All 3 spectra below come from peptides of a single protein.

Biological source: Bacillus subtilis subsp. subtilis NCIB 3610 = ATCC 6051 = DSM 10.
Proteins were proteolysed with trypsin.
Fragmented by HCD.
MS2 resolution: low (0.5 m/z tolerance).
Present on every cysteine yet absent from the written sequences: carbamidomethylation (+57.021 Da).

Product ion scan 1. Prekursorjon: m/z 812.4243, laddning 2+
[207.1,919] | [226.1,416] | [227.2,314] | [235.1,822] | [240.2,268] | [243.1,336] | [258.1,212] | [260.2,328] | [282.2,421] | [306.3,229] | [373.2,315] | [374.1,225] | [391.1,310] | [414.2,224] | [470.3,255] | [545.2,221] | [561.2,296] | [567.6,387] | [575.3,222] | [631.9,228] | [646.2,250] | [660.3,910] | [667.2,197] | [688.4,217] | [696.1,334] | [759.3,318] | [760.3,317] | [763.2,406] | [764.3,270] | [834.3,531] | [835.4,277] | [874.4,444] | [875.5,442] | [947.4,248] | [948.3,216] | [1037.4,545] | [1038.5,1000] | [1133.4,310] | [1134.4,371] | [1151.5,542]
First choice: SFAPALYDLTELQR
How sure: very strong
Fragment ions: 207.1 a(2) | 235.1 b(2) | 306.3 b(3) | 545.2 y(4) | 646.2 y(5) | 660.3 y(11)^2 | 759.3 y(6) | 874.4 y(7) | 1037.4 y(8)

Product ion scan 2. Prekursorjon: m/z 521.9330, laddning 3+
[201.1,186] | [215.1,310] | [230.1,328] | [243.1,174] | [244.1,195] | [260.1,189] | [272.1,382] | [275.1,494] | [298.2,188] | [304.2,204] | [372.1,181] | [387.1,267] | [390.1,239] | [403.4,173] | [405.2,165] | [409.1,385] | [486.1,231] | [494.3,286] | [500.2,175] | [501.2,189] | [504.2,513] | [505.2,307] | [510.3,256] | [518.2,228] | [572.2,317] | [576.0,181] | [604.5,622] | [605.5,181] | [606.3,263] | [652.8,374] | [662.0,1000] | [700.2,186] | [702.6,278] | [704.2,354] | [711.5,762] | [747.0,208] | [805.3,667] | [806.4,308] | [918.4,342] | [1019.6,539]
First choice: AAVDGMTLTWQDKK
How sure: very strong
Fragment ions: 275.1 y(2) | 372.1 y(3)-H2O | 390.1 y(3) | 403.4 y(10)^3 or y(6)^2 | 500.2 y(4)-H2O | 501.2 y(4)-NH3 or y(8)-H2O^2 | 510.3 y(8)^2 | 518.2 y(4) | 576.0 y(9)^2 | 604.5 y(10)^2 | 662.0 y(11)^2 | 700.2 b(13)-H2O^2 | 704.2 y(5) | 711.5 y(12)^2 | 747.0 y(13)^2 | 805.3 y(6) | 806.4 y(6) isotope | 918.4 y(7) | 1019.6 y(8)

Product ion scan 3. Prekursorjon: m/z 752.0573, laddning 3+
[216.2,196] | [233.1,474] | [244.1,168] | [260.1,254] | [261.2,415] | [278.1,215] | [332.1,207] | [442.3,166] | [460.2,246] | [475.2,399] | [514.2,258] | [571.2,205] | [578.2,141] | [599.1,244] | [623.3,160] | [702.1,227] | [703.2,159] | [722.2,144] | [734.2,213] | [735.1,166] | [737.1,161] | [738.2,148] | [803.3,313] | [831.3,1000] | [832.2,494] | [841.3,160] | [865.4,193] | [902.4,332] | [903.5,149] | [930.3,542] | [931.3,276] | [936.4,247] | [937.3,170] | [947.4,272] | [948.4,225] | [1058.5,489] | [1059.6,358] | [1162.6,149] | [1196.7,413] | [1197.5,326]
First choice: DRLEGMEVKPYAQYVSQIK
How sure: very strong
Fragment ions: 244.1 a(2) | 260.1 y(2) | 442.3 y(11)^3 | 475.2 y(4) | 514.2 b(4) | 571.2 b(5) | 578.2 b(10)^2 | 599.1 y(10)^2 | 702.1 b(6) | 803.3 a(7) | 831.3 b(7) | 832.2 b(7) isotope | 841.3 b(14)^2 | 865.4 y(7) | 902.4 a(8) | 930.3 b(8) | 931.3 b(8) isotope | 936.4 y(8) | 937.3 y(8) isotope | 1058.5 b(9) | 1059.6 b(9) isotope | 1196.7 y(10) | 1197.5 y(10) isotope

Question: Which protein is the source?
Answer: DNA topoisomerase 3 (topB, P96583).

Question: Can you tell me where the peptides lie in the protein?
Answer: AAVDGMTLTWQDKK (219-232), SFAPALYDLTELQR (268-281), DRLEGMEVKPYAQYVSQIK (328-346).

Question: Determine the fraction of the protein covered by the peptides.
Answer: In residues: 47 of 727, or 6%.